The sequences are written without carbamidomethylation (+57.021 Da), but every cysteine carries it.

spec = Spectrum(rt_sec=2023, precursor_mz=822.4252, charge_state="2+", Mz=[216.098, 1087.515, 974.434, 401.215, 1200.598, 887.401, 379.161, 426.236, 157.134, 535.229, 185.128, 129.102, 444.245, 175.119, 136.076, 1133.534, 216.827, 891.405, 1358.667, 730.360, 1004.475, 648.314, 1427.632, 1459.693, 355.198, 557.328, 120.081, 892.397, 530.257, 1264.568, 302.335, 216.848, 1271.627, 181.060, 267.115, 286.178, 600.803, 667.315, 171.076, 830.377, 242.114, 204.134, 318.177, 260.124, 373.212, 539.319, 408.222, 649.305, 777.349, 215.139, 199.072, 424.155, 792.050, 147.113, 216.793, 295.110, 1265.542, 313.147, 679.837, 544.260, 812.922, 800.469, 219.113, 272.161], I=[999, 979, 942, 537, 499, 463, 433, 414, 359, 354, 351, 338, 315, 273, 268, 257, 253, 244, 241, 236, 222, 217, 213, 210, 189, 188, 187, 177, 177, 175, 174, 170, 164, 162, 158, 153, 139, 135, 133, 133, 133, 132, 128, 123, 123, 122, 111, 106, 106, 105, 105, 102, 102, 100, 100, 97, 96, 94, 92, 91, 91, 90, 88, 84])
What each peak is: 136.076 immonium Y, 157.134 a2, 175.119 y1, 185.128 b2, 215.139 int IT, 242.114 int TSA-18, 260.124 int TSA, 272.161 int SAI, 286.178 b3, 355.198 b4-18, 373.212 b4, 401.215 y3, 426.236 b5-18, 444.245 b5, 530.257 y4, 539.319 b6-18, 544.260 y9^2, 557.328 b6, 600.803 y10^2, 649.305 y5-18, 667.315 y5, 679.837 y12^2, 730.360 y13^2, 830.377 y6, 887.401 y7, 974.434 y8, 1087.515 y9, 1200.598 y10, 1271.627 y11, 1358.667 y12
Putative IDs:
  AITSAILSGYHEPER (99%)
Chemical formula: C72H114N20O24
Theoretical neutral mass: 1642.8315 Da
Precursor mass error: +2.7 ppm
Explained intensity: 55%
Observed mass: 1642.836 Da
Probably mixed in: SQYMELNELGCNGK/2 at m/z 821.86, with 147.113 y1, 204.134 y2, 216.098 b2, 318.177 y3, 379.161 b3, 535.229 y5, 648.314 y6, 1264.568 y11, 1427.632 y12

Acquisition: Taxonomy: Giardia duodenalis assemblage B. The sample: strain: WBC6; material: trophozoites; genotype: wild type (untransfected); medium: modified TYI-S-33. The digesting enzyme was trypsin. The instrument in this experiment was Q Exactive HF; ions were fragmented by HCD.